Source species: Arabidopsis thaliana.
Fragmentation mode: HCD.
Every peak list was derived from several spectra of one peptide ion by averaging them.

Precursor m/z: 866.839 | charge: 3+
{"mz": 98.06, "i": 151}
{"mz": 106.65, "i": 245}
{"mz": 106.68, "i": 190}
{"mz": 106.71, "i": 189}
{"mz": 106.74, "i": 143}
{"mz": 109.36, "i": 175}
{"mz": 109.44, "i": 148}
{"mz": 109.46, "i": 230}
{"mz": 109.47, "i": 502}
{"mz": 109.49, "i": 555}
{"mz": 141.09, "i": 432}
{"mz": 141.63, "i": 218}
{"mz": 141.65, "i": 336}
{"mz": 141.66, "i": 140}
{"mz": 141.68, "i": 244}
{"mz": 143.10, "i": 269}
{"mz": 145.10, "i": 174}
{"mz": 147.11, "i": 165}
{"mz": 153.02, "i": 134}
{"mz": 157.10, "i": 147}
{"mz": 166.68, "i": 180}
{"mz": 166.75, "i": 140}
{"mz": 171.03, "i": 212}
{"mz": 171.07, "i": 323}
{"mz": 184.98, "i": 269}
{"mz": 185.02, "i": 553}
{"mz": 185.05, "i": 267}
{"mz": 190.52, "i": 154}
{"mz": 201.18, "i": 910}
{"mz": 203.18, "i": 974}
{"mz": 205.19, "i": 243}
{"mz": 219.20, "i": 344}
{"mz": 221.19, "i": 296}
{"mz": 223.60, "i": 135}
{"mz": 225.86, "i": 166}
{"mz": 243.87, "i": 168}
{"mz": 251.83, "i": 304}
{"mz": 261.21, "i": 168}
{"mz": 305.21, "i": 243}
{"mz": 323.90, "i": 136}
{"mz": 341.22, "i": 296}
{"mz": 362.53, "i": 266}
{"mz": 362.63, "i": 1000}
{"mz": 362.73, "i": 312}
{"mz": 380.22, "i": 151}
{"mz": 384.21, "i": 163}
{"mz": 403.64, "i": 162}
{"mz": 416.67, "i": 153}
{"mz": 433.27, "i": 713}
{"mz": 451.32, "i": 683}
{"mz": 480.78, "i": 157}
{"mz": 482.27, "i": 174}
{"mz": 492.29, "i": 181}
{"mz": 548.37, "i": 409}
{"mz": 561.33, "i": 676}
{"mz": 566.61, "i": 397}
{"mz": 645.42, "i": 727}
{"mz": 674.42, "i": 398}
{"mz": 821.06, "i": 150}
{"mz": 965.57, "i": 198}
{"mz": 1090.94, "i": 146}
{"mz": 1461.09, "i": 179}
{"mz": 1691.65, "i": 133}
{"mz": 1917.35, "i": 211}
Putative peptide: [iTRAQ8plex]-QQLYQPFRPPPSPIPPK[iTRAQ8plex]
Conf.: fairly high, 90%
Other candidates: nothing close
Formula: C109[13C]14H192N30[15N]2O29
Monoisotopic mass: 2597.4943 Da
Explained intensity: 20%
Bonds covered: 6 of 16
Source protein: Rubisco accumulation factor 1.1, chloroplastic (RAF1.1, Q9LKR8)
Organism: Arabidopsis thaliana
Assignments:
451.32,y1
548.37,y2
645.42,y3
433.27,b1
561.33,b2
674.42,b3
305.21,cleaved tag